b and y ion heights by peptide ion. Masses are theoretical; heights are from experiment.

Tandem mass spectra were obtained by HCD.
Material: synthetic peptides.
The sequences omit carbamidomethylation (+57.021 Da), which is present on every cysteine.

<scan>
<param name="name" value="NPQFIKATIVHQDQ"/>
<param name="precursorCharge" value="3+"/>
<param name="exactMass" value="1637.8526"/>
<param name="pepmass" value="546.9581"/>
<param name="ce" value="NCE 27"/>
<m_z>147.076 212.103 262.103 340.162 370.190 390.162 400.227 420.714 450.751 456.233 487.230 520.280 527.221 576.822 600.314 625.356 626.289 650.356 689.385 714.386 728.409 739.373 746.899 762.912 799.446 840.421 900.494 911.458 1039.553</m_z>
<int>82 21 32 21 11 24 5 8 8 5 24 39 55 24 18 8 87 100 5 45 5 50 29 42 5 34 5 26 8</int>
<ion>"y1" "b2" "y2" "b3" "y6++" "y3" "b7++" "y7++" "b8++" "y8++" "b4" "y9++" "y4" "y10++" "b5" "b11++" "y5" "y11++" "b12++" "y12++" "b6" "y6" "b13++" "y13++" "b7" "y7" "b8" "y8" "y9"</ion>
</scan>

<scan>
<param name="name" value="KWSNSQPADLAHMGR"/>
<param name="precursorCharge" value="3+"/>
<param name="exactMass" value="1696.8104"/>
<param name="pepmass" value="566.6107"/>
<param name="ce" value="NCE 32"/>
<m_z>175.119 232.140 250.624 286.142 302.148 315.182 342.684 363.181 366.177 400.198 414.704 484.243 500.240 507.736 516.257 571.277 591.788 648.809 668.326 684.361 692.325 731.347 762.357 785.365 799.388 870.425 967.478 1014.464 1095.536 1182.568</m_z>
<int>12 12 39 16 12 8 17 32 8 9 4 61 56 6 4 53 3 5 5 36 22 47 6 15 47 20 100 23 3 4</int>
<ion>"y1" "y2" "y4++" "y5++" "b5++" "b2" "y6++" "y3" "b6++" "y7++" "b7++" "y9++" "y4" "b9++" "b4" "y5" "y11++" "y12++" "b12++" "y6" "y13++" "b6" "b14++" "y14++" "y7" "y8" "y9" "b9" "y10" "y11"</ion>
</scan>

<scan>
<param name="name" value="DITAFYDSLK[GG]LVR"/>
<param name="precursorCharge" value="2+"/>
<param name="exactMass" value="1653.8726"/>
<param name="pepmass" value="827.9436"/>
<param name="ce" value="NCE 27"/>
<m_z>175.119 229.118 274.187 330.166 387.271 401.203 548.271 554.311 627.846 629.409 663.364 711.335 713.888 742.493 770.430 826.362 829.525 913.394 944.552 1026.478 1107.616 1254.684 1268.616 1325.721 1426.769</m_z>
<int>14 23 11 26 16 28 17 4 17 17 13 5 32 9 3 3 30 2 58 2 100 67 4 27 16</int>
<ion>"y1" "b2" "y2" "b3" "y3" "b4" "b5" "y8++" "y9++" "y4" "y10++" "b6" "y11++" "y5" "y12++" "b7" "y6" "b8" "y7" "b9" "y8" "y9" "b10" "y10" "y11"</ion>
</scan>

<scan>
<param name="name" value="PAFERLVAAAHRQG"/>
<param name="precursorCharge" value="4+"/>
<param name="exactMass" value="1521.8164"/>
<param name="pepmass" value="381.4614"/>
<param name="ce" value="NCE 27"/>
<m_z>169.097 204.098 249.133 284.651 301.158 316.166 320.170 355.688 357.700 360.199 403.227 405.222 407.235 440.583 442.753 452.249 461.764 475.928 478.272 497.258 539.815 568.295 582.320 604.336 639.332 677.871 710.369 884.499</m_z>
<int>13 1 33 16 4 2 12 13 3 23 2 4 9 2 15 57 2 100 6 44 2 29 2 20 21 17 21 3</int>
<ion>"b2" "y2" "y4++" "y5++" "b5++" "b3" "y6++" "y7++" "b6++" "y3" "y11+++" "y8++" "b7++" "b12+++" "b8++" "y12+++" "y9++" "y13+++" "b9++" "y4" "y10++" "y5" "b11++" "y11++" "y6" "y12++" "y7" "b8"</ion>
</scan>

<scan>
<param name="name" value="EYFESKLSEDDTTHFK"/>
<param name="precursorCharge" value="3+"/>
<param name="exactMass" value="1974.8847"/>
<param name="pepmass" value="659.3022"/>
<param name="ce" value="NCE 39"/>
<m_z>147.113 293.113 294.181 317.171 431.240 440.182 532.288 633.336 660.825 704.341 748.362 863.389 992.432 1079.464 1192.548 1320.643</m_z>
<int>51 31 93 3 100 6 32 46 6 7 36 39 22 82 42 3</int>
<ion>"y1" "b2" "y2" "y5++" "y3" "b3" "y4" "y5" "y11++" "y12++" "y6" "y7" "y8" "y9" "y10" "y11"</ion>
</scan>

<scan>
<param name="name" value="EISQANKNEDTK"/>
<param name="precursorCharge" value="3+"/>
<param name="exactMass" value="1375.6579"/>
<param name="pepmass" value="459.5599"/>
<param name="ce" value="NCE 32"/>
<m_z>147.113 248.160 363.187 367.688 424.709 460.228 492.230 507.746 524.257 567.773 606.273 624.315 734.368 848.411 919.448</m_z>
<int>23 100 9 4 11 34 9 2 7 57 22 2 10 11 19</int>
<ion>"y1" "y2" "y3" "y6++" "y7++" "y8++" "y4" "b9++" "y9++" "y10++" "y5" "y11++" "y6" "y7" "y8"</ion>
</scan>

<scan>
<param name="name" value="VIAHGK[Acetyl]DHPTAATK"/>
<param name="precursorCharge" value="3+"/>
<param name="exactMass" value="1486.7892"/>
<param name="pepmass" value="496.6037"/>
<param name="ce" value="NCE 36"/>
<m_z>147.113 213.160 248.160 284.197 294.671 319.198 363.201 390.235 420.714 421.256 450.738 491.282 505.767 534.278 549.788 585.307 588.335 602.807 638.326 648.383 694.868 725.394 763.410 840.421 900.469 1010.527 1067.548</m_z>
<int>61 77 51 7 38 24 5 28 7 9 10 31 7 73 13 16 100 80 61 6 7 23 15 15 16 8 49</int>
<ion>"y1" "b2" "y2" "b3" "y6++" "y3" "y7++" "y4" "y8++" "b4" "b8++" "y5" "y9++" "y10++" "b10++" "b11++" "y6" "y11++" "y12++" "b6" "y13++" "y7" "b7" "y8" "b8" "y9" "y10"</ion>
</scan>

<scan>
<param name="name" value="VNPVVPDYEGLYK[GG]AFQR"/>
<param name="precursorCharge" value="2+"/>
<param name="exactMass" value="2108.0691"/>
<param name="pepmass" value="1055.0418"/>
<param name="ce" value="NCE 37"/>
<m_z>175.119 214.119 303.178 311.171 410.240 450.246 509.308 521.283 763.421 800.891 926.484 1039.568 1096.590 1225.632 1388.696 1503.723 1600.775 1699.844</m_z>
<int>6 47 3 32 24 4 4 7 6 3 12 5 28 10 39 5 100 8</int>
<ion>"y1" "b2" "y2" "b3" "b4" "y3" "b5" "y4" "y5" "y12++" "y6" "y7" "y8" "y9" "y10" "y11" "y12" "y13"</ion>
</scan>

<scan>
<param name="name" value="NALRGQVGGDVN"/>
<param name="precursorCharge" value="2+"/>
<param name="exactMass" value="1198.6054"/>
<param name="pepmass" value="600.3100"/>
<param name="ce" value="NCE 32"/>
<m_z>133.061 186.087 232.129 299.171 455.272 484.749 640.353 739.421 796.442 853.464 968.491 1014.533 1067.559</m_z>
<int>26 7 9 2 5 8 12 19 7 5 100 4 12</int>
<ion>"y1" "b2" "y2" "b3" "b4" "b10++" "b6" "b7" "b8" "b9" "b10" "y10" "b11"</ion>
</scan>